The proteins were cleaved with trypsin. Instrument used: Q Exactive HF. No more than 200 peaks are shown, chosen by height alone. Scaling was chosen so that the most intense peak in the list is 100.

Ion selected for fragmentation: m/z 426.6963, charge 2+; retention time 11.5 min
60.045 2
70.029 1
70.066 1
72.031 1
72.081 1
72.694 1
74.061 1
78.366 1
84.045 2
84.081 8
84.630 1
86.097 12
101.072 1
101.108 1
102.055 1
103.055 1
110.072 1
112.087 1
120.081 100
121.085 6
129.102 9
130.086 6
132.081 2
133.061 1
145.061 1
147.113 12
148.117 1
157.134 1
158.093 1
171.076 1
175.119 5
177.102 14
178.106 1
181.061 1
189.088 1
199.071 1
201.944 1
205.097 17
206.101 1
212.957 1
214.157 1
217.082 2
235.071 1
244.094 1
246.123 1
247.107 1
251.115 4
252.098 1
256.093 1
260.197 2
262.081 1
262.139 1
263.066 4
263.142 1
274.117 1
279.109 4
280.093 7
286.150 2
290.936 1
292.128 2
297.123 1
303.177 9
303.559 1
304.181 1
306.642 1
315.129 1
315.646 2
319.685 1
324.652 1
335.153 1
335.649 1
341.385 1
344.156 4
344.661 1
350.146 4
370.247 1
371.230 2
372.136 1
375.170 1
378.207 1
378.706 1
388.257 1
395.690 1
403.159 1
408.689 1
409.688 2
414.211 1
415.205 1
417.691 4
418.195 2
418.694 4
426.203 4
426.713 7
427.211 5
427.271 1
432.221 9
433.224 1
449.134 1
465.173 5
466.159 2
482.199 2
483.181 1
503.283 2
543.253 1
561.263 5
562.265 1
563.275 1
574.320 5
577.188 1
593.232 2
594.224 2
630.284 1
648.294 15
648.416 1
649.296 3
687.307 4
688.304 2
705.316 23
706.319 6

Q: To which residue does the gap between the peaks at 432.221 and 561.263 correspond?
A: The step is 129.042; glutamate (E) has residue mass 129.043 and matches it.

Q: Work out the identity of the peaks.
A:
- y1 +R, 175.119
- y2 +Q, 303.177
- y3 +E, 432.221
- y4 +E, 561.263
- y5 +S, 648.294
- y5^2, 324.652
- y6 +G, 705.316
- b2 +FG, 205.097
- b3 +S, 292.128
- y1-NH3, 158.093
- y2-NH3, 286.150
- y3-H2O, 414.211
- y4-H2O, 543.253
- y5-H2O, 630.284
- y5-H2O^2, 315.646
- y6-H2O, 687.307
- y6-H2O^2, 344.156
- b3-H2O, 274.117
- b4-H2O, 403.159
- a2, 177.102
- precursor-H2O^2, 417.691
- GS internal, 145.061
- SE-CO internal, 189.088
- SE-H2O internal, 199.071
- SE internal, 217.082
- imm(S), 60.045
- imm(E-H2O), 84.045
- imm(Q), 101.072
- imm(E), 102.055
- imm(R-NH3), 112.087
- imm(F), 120.081
- imm(F) 13C, 121.085
- a2 13C, 178.106
- b2 13C, 206.101
- y2 13C, 304.181
- y6-H2O^2 13C, 344.661
- precursor-H2O^2 13C, 418.195
- y3 13C, 433.224
- y4 13C, 562.265
- y5 13C, 649.296
- y6-H2O 13C, 688.304
- y6 13C, 706.319

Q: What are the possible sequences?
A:
1. FGSEEQR - 99%

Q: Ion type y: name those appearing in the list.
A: y1, y2, y3, y4, y5 and y6.

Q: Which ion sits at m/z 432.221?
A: m/z 432.221 corresponds to y3, i.e. the last 3 residues (EQR), charge 1+.